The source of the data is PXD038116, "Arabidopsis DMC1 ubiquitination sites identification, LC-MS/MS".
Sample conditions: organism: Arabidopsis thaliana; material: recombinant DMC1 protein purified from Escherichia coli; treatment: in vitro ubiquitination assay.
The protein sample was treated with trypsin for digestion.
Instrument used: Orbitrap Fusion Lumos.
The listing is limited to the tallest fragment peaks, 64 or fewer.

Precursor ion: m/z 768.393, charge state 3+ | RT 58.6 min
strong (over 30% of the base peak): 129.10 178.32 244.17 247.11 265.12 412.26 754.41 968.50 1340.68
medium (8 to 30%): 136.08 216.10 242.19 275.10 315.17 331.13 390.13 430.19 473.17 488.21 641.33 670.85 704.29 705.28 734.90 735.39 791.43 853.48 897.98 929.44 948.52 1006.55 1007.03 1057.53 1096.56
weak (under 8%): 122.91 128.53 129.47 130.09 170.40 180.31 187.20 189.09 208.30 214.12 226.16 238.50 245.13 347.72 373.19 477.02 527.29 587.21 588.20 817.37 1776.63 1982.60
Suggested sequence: EYDTNVLKPFQDVLNDPAPK [99%]
Modifications: none | Elemental formula: C104H159N25O34 | Theoretical neutral mass: 2302.1481 Da | Intensity explained: 74% | Neutral mass: 2302.157 Da | Order not shown by the fragments: E1-D3, N5-V6, P9-F10, P17-A18, P19-K20
Labelled peaks: y1-H2O at 129.10; y1-NH3 at 130.09; Imm-Y at 136.08; internal NV at 214.12; internal TN at 216.10; y2-H2O at 226.16; internal LK at 242.19; y2 at 244.17; internal PF at 245.13; a2 at 265.12; b2-H2O at 275.10; internal TNV at 315.17; internal DTN at 331.13; internal PFQ at 373.19; b3-H2O at 390.13; y4 at 412.26; internal DTNV at 430.19; internal PFQD at 488.21; y5 at 527.29; y6 at 641.33; y12(2+) at 670.85; b6-H2O at 704.29; b6-NH3 at 705.28; y13(2+) at 734.90; y7 at 754.41; y14(2+) at 791.43; b7-H2O at 817.37; y8 at 853.48; y16(2+) at 897.98; y17(2+) at 948.52; y9 at 968.50; y10 at 1096.56; y12 at 1340.68